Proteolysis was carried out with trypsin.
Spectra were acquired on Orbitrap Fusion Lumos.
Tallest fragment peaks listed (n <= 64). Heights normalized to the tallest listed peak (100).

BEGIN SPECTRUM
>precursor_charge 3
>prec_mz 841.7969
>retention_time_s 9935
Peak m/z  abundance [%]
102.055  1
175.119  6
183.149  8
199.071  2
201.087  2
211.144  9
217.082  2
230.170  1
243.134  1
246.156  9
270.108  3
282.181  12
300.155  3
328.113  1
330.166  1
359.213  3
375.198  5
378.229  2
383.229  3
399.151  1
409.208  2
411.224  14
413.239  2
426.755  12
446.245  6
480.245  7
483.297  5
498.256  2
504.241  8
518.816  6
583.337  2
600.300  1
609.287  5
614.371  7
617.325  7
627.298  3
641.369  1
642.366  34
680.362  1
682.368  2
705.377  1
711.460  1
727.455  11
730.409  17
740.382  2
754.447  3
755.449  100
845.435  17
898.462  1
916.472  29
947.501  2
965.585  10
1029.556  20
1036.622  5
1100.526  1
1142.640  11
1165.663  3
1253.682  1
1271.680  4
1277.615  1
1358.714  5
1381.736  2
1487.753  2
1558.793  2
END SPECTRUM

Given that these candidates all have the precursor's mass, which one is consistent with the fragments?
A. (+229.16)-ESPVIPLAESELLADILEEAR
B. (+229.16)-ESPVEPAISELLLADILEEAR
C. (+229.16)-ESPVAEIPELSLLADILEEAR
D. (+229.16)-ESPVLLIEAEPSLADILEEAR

Answer: A

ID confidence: high
Labelled peaks: 102.06 is Imm-E; 175.12 is y1; 183.15 is IP-CO internal; 199.07 is ES-H2O internal; 201.09 is AE internal; 211.14 is IP internal; 217.08 is ES internal; 230.17 is intact tag; 243.13 is EL internal; 246.16 is y2; 282.18 is PLA internal; 300.16 is LAD internal; 330.17 is SEL internal; 359.21 is b1; 375.20 is y3; 411.22 is PLAE internal; 413.24 is LLAD internal; 446.25 is b2; 498.26 is PLAES internal; 504.24 is y4; 600.30 is y5-NH3; 614.37 is a4; 617.33 is y5; 627.30 is PLAESE internal; 642.37 is b4; 727.46 is a5; 730.41 is y6; 755.45 is b5; 845.44 is y7; 898.46 is y8-H2O; 916.47 is y8; 965.59 is b7; 1029.56 is y9; 1036.62 is b8; 1142.64 is y10; 1165.66 is b9; 1253.68 is y11-H2O; 1271.68 is y11; 1358.71 is y12; 1381.74 is b11; 1487.75 is y13; 1558.79 is y14